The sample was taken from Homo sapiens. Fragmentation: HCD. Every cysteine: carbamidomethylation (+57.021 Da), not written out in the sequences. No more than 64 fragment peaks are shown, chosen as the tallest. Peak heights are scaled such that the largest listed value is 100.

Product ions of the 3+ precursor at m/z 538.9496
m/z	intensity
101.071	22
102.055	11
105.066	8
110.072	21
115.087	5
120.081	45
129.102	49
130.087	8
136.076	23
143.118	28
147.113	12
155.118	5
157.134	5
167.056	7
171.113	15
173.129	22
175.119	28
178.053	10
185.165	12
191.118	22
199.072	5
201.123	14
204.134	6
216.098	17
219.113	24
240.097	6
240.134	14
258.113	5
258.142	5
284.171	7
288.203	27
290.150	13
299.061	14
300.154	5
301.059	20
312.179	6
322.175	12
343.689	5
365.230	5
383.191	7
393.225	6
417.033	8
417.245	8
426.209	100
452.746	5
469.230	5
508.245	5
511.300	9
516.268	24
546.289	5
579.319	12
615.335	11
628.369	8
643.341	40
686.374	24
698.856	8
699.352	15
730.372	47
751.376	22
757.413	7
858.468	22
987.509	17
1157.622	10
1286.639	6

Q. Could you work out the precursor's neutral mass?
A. First m/z − 1.00728, then × 3: 1613.827 Da.

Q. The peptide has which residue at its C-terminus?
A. R, arginine.

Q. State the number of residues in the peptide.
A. The peptide is 14 residues long.

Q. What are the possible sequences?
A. LSQEGLEKSPEEIR
Posterior probability: 99%

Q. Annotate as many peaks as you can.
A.
mz,ion
175.12,y(1)
288.20,y(2)
417.25,y(3)
546.29,y(4)
643.34,y(5)
322.18,y(5)++
730.37,y(6)
858.47,y(7)
987.51,y(8)
1157.62,y(10)
751.38,y(13)++
201.12,b(2)
698.86,y(12)-H2O++
699.35,y(12)-NH3++
173.13,a(2)
300.15,internal EGL
469.23,internal PEEI
101.07,imm(Q)
102.06,imm(E)